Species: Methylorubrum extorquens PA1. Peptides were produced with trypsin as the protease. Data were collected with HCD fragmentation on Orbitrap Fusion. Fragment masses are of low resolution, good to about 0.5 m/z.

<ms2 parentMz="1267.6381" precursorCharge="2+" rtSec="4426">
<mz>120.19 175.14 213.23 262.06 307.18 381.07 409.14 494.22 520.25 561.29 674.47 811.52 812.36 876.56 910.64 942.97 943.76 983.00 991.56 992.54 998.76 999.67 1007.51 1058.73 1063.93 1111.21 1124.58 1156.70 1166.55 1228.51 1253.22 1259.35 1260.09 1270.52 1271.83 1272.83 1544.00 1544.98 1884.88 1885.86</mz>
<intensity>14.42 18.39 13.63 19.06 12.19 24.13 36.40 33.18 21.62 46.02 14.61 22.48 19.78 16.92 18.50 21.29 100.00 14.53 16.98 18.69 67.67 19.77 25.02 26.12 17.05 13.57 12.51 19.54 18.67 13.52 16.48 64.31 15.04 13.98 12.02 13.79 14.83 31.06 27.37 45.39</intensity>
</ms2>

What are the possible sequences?
GFGFIQPEDGSKDVFVHISAVER
How sure: 0.99
Alternatives: nothing close

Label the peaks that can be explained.
y1 175.14
y5 561.29
y6 674.47
y7 811.52
y8 910.64
y10 1156.70
y11 1271.83
y14 1544.00
y17 1884.88
y17++ 942.97
y19++ 1063.93
b3 262.06
b4 409.14
b8 876.56
b9 991.56
a4 381.07
a5 494.22
immonium F 120.19